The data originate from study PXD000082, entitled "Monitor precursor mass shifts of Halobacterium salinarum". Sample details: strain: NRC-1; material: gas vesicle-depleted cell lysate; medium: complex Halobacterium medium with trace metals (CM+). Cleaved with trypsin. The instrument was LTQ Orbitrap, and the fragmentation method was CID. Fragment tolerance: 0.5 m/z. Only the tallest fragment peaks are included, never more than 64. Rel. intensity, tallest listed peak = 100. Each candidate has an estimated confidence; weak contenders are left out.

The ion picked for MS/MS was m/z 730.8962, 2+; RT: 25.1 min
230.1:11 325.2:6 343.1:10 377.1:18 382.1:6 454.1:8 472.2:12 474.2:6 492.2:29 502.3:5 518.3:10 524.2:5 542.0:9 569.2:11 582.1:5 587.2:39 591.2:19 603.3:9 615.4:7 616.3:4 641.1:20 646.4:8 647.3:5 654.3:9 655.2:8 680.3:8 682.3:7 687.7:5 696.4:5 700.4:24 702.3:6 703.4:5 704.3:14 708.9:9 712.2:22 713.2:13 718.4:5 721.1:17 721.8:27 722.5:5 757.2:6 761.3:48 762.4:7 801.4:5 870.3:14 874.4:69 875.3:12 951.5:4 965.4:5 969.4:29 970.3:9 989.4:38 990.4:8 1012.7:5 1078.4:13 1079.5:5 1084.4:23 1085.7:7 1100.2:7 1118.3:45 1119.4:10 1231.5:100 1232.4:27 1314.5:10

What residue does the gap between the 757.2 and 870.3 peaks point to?
The residue matching the gap of 113.1 is leucine or isoleucine (L/I), residue mass 113.1.

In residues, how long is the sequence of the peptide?
A total of 13 residues.

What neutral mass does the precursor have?
1459.778 Da; that is (m/z − 1.00728) times 2.

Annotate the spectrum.
377.1 = y3, 492.2 = y4, 591.2 = y5, 704.3 = y6, 761.3 = y7, 874.4 = y8, 989.4 = y9, 1118.3 = y10, 1231.5 = y11, 680.3 = y12^2+, 230.1 = b2, 343.1 = b3, 472.2 = b4, 587.2 = b5, 700.4 = b6, 757.2 = b7, 870.3 = b8, 969.4 = b9, 1084.4 = b10, 1314.5 = b12, 474.2 = y4-18, 325.2 = b3-18, 454.1 = b4-18, 569.2 = b5-18, 682.3 = b6-18, 951.5 = b9-18, 721.8 = prec-18^2+, 762.4 = y7 13C, 875.3 = y8 13C, 970.3 = b9 13C, 990.4 = y9 13C, 1119.4 = y10 13C, 1232.4 = y11 13C

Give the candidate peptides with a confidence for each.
{"TKLEDLGLVDTEK": 0.99}

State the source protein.
HTH domain protein (VNG_1412H, Q9HPY7, Halobacterium salinarum), residues 240 to 252.

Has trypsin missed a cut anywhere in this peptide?
The sequence shows 1: after K2.

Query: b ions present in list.
b2, b3, b4, b5, b6, b7, b8, b9, b10 and b12.